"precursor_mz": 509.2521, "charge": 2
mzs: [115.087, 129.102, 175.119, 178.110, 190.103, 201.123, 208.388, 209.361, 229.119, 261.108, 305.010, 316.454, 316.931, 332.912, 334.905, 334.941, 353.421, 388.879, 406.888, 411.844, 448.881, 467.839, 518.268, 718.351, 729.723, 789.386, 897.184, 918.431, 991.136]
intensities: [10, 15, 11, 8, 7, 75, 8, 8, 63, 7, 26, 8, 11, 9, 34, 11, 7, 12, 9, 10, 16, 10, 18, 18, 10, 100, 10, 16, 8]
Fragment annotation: 175.119 -> y1, 518.268 -> y4, 718.351 -> y6, 789.386 -> y7, 918.431 -> y8, 229.119 -> b2, 201.123 -> a2
Call: VEAAEQNTR, very strong
Calculated mass: 1016.4887 Da
Precursor error: +0.9 ppm
Matched intensity: 54%
Precursor neutral mass: 1016.490 Da

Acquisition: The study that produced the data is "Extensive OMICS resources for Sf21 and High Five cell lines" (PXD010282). The study's record names Spodoptera frugiperda and Trichoplusia ni. Experimental condition: strain: Sf21; material: cells; extract: tryptic peptides, high pH reversed-phase prefractionated; method: MaxQuant Andromeda peak list, HCD FTMS. The digesting enzyme was trypsin. Note that fragments of known charge are reported as if singly charged.